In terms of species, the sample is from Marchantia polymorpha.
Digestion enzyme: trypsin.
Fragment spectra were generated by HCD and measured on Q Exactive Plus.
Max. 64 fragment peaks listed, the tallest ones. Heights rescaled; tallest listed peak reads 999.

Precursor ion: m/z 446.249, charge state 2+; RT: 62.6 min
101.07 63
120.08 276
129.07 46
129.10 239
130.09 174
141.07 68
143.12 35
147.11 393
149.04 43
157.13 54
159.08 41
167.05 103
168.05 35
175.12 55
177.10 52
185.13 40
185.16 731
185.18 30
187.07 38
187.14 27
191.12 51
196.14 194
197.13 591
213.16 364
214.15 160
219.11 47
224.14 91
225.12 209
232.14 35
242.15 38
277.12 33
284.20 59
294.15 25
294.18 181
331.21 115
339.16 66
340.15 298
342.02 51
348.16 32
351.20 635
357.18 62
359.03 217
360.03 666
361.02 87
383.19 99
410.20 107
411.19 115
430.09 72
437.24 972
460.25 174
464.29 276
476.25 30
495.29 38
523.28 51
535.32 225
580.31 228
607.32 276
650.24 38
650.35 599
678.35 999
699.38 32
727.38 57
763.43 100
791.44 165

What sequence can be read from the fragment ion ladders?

Converting the precursor at m/z 446.249 (2+) to neutral mass gives 890.483 Da.

The y series goes from the C-terminus, and its starting value is water plus a proton (19.018):
y1 147.11: +128.09 = K
y2 294.18: +147.07 = F
y3 351.20: +57.02 = G
y4 464.29: +113.09 = L/I
y5 535.32: +71.03 = A
y6 650.35: +115.03 = D
y7 763.43: +113.08 = L/I
Subtract the last y ion from the whole peptide (MH+): 128.06 = Q

b-ion series, N-terminus onward, starting at 1.007 (a proton):
b2 242.15: +241.14 = possibly L/I + Q
b3 357.18: +115.03 = D

The assignment is QLDALGFK, and calculation gives its mass as 890.486 Da. The mass differences alone cannot distinguish L from I.

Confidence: 99%
Peak identities: a1+ (101.07) | immonium F (120.08) | y1-H2O+ (129.10) | y1-NH3+ (130.09) | y1+ (147.11) | internal AL-CO (157.13) | internal DA-CO (159.08) | internal AL (185.13) | internal DA (187.07) | a2+ (214.15) | b2-H2O+ (224.14) | b2-NH3+ (225.12) | b2+ (242.15) | y2+ (294.18) | b3-H2O+ (339.16) | b3-NH3+ (340.15) | y3+ (351.20) | b3+ (357.18) | b4-H2O+ (410.20) | b4-NH3+ (411.19) | parent-H2O++ (437.24) | y4+ (464.29) | b5-H2O+ (523.28) | y5+ (535.32) | b6-H2O+ (580.31) | y6+ (650.35) | b7-H2O+ (727.38) | y7+ (763.43)
Probable co-eluting peptide: VLAFEVGR, 2+, precursor 445.76. Ions: y1+ (175.12) | b2+ (213.16) | y2+ (232.14) | b3+ (284.20) | y3+ (331.21) | y4+ (460.25) | y5+ (607.32) | y6+ (678.35) | y7+ (791.44)